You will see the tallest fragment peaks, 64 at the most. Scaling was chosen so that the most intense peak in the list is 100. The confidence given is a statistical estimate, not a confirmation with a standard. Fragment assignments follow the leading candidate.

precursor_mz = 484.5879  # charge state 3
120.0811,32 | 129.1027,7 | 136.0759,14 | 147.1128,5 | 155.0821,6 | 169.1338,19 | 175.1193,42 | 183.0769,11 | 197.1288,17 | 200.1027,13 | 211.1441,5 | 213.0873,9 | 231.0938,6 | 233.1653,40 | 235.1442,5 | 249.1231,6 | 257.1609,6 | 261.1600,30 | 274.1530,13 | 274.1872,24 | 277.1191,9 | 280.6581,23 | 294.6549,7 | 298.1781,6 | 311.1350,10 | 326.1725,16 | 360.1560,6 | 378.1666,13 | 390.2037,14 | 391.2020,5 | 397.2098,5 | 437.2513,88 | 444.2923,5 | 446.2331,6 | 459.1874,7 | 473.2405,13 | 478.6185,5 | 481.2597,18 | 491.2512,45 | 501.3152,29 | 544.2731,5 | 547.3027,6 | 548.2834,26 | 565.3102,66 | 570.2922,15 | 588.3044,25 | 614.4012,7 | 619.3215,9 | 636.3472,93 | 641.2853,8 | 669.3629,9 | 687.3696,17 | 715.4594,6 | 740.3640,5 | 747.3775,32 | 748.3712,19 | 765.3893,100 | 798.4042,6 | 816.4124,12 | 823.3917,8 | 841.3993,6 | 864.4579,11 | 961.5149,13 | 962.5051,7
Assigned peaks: imm(F) 120.08, imm(Y) 136.08, int(PV-28) 169.13, y(1) 175.12, int(PV) 197.13, int(AQ) 200.10, a(2) 233.17, int(FE-28) 249.12, y(2)-17 257.16, b(2) 261.16, y(2) 274.19, int(FE) 277.12, int(TPV) 298.18, int(PVE) 326.17, int(FET-18) 360.16, int(FET) 378.17, b(3) 390.20, int(PVEA) 397.21, y(3) 437.25, b(4)-18 473.24, y(8)^2 481.26, b(4) 491.25, y(4)-18 547.30, y(4)-17 548.28, y(4) 565.31, b(5)-18 570.29, b(5) 588.30, y(5)-17 619.32, y(5) 636.35, b(6)-18 669.36, b(6) 687.37, y(6)-18 747.38, y(6) 765.39, b(7)-18 798.40, b(7) 816.41, y(7) 864.46, y(8) 961.51
Top hit: LFETPVEAQYVR
P(correct): 99%
Monoisotopic mass: 1450.7456 Da
Precursor error: -2.6 ppm
Bond coverage: 10 of 11
From protein: Lactadherin (MFGE8, Q08431)
Residues: 195-206
Residues the ladder does not order: L1-F2

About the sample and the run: Sample from Homo sapiens. Tandem mass spectra were obtained by HCD.